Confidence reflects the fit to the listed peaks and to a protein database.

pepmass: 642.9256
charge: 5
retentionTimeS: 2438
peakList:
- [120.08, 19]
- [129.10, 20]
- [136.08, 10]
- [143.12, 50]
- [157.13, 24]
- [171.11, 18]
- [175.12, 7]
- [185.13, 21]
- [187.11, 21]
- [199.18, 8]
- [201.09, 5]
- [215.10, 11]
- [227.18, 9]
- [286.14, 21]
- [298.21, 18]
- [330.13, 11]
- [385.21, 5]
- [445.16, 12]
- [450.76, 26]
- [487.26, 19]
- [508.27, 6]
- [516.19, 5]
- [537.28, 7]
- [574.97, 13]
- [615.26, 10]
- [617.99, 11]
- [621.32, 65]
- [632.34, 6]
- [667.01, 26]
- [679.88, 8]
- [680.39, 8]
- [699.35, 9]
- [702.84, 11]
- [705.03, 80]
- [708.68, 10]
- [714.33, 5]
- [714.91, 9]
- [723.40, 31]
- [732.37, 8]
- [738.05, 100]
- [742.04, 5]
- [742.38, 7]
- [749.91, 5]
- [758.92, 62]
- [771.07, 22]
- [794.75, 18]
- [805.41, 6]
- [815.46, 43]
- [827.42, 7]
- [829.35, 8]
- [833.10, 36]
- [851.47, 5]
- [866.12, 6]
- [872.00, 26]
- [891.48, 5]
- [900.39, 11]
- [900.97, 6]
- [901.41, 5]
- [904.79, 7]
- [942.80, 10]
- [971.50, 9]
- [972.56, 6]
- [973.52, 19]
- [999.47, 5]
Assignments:
175.12 → y1 +R
450.76 → y7(2+)
508.27 → y8(2+) +D
621.32 → y10(2+) +PE
805.41 → y13(2+) +PRD
537.28 → y13(3+)
574.97 → y14(3+) +L
617.99 → y15(3+) +E
667.01 → y16(3+) +F
705.03 → y17(3+) +N
738.05 → y18(3+) +V
771.07 → y19(3+) +V
794.75 → y20(3+) +A
833.10 → y21(3+) +D
866.12 → y22(3+) +V
942.80 → y24(3+) +DD
171.11 → b2 +GL
286.14 → b3 +D
385.21 → b4 +V
615.26 → b6 +DD
714.33 → b7 +V
829.35 → b8 +D
900.39 → b9 +A
999.47 → b10 +V
143.12 → a2
187.11 → int DV-CO
215.10 → int DV
330.13 → int DVD
445.16 → int DVDD
120.08 → immonium F
136.08 → immonium Y
Candidate peptides:
1) GLDVDDVDAVVNFELPRDPEDYVHRIGR | 99%
PTMs: none
Formula: C140H216N40O47
Precursor mass error: +5.4 ppm
Backbone bonds with an ion: 17 of 27
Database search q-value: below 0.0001
Precursor neutral mass: 3209.592 Da
Order taken from the database: G1-L2, P16-D18, P19-E20, Y22-G27

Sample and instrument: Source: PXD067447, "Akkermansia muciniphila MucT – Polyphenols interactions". The analysed material came from Akkermansia muciniphila ATCC BAA-835. The sample: strain: MucT (ATCC BAA-835); material: cells; medium: basal medium; treatment: vehicle control; time: 21 h. Proteins were cut into peptides with trypsin. Instrument used: Orbitrap Exploris 480. Fragmentation used: HCD.